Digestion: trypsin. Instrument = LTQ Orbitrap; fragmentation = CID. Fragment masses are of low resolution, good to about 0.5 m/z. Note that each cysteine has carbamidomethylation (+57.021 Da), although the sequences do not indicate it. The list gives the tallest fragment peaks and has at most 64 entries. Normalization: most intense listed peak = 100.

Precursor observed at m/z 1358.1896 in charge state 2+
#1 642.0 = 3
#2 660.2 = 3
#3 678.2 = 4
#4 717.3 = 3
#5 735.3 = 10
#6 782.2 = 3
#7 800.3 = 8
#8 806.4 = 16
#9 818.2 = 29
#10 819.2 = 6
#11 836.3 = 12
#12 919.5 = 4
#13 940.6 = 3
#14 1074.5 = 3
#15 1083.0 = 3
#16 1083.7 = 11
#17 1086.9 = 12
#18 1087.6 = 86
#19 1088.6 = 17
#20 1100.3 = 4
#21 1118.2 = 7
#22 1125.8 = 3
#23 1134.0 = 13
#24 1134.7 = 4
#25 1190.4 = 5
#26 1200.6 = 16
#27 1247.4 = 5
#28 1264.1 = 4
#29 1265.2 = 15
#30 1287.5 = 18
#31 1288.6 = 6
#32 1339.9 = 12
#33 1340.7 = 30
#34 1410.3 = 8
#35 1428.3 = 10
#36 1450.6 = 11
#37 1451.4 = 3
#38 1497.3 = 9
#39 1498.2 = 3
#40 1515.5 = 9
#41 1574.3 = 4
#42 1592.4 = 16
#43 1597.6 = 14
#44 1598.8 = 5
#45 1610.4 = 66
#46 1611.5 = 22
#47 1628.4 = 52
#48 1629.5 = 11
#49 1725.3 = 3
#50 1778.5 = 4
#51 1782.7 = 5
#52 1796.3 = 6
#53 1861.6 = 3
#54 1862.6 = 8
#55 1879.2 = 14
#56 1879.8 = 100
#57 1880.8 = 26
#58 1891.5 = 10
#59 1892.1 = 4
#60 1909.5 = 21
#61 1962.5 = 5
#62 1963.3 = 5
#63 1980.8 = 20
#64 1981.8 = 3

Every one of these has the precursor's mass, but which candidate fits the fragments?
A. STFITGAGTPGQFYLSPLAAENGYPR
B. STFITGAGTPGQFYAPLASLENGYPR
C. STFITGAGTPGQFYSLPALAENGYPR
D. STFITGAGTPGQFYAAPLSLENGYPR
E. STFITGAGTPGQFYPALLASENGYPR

It is C, STFITGAGTPGQFYSLPALAENGYPR. Ion matches (b and y): 21 for A, 17 for B, 24 for C, 17 for D and 17 for E.

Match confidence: 0.90
What each peak is: 660.2 [b7-H2O], 678.2 [b7], 735.3 [y6 or b8], 806.4 [y7], 818.2 [b9-H2O], 819.2 [b9-H2O 13C], 836.3 [b9], 919.5 [y8], 940.6 [y17 2+], 1074.5 [y21-H2O 2+], 1083.7 [y21 2+], 1087.6 [y10], 1088.6 [y10 13C], 1100.3 [b12-H2O], 1118.2 [b12], 1134.0 [y22 2+], 1190.4 [y23 2+], 1200.6 [y11], 1247.4 [b13-H2O], 1264.1 [y24 2+], 1265.2 [b13], 1287.5 [y12], 1288.6 [y12 13C], 1450.6 [y13], 1451.4 [y13 13C], 1515.5 [b15], 1597.6 [y14], 1628.4 [b16], 1629.5 [b16 13C], 1782.7 [y16], 1861.6 [y17-H2O], 1879.8 [y17], 1880.8 [y17 13C], 1980.8 [y18 or b20]